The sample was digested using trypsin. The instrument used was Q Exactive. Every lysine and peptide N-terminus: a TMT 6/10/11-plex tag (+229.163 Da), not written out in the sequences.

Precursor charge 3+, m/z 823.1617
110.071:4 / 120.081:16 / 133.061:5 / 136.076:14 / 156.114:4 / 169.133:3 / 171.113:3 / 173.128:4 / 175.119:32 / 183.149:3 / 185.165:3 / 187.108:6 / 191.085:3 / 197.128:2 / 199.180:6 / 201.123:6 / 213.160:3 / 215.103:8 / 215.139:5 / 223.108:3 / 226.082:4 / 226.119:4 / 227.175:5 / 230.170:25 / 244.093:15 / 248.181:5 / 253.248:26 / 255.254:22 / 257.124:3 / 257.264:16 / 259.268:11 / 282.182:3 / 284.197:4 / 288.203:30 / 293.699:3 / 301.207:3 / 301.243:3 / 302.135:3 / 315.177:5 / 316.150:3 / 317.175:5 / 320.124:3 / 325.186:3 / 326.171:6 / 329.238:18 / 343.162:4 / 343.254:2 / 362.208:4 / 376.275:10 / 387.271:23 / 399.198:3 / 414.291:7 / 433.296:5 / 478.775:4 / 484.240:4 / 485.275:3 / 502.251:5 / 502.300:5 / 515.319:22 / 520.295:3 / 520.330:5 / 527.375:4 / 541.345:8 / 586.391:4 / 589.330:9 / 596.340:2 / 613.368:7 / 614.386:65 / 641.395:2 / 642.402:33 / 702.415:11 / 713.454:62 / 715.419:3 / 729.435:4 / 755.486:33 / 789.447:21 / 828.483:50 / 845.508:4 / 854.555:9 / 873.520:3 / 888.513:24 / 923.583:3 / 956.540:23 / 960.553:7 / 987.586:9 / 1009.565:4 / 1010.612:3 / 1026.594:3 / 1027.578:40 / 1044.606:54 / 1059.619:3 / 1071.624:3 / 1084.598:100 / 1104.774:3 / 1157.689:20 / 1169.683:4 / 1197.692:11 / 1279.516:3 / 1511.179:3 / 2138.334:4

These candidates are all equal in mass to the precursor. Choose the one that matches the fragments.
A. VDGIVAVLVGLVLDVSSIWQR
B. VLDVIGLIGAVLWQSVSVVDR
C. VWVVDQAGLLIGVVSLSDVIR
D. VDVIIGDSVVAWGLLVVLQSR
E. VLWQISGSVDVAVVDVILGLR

C - VWVVDQAGLLIGVVSLSDVIR. Counting the matched b and y ions gives 2 for A, 2 for B, 20 for C, 2 for D and 3 for E.

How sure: 0.90
Assigned peaks: 171.11 (int(GL)), 173.13 (int(SL-28)), 175.12 (y1), 185.17 (int(VI-28)), 187.11 (int(VS)), 199.18 (int(LL-28)), 201.12 (int(SL)), 213.16 (int(VI)), 215.10 (int(VD)), 227.18 (int(LL)), 230.17 (whole tag), 244.09 (int(DQ)), 257.12 (int(QAG)), 284.20 (int(GLL)), 288.20 (y2), 301.24 (a1), 302.14 (int(SDV)), 316.15 (int(LSD)), 329.24 (b1), 343.16 (int(VDQ)), 387.27 (y3), 485.28 (y4-17), 502.30 (y4), 515.32 (b2), 586.39 (a3), 589.33 (y5), 614.39 (b3), 702.42 (y6), 713.45 (b4), 789.45 (y7), 828.48 (b5), 888.51 (y8), 956.54 (b6), 987.59 (y9), 1009.57 (b7-18), 1026.59 (y10-18), 1027.58 (b7), 1044.61 (y10), 1084.60 (b8), 1157.69 (y11), 1169.68 (a9), 1197.69 (b9)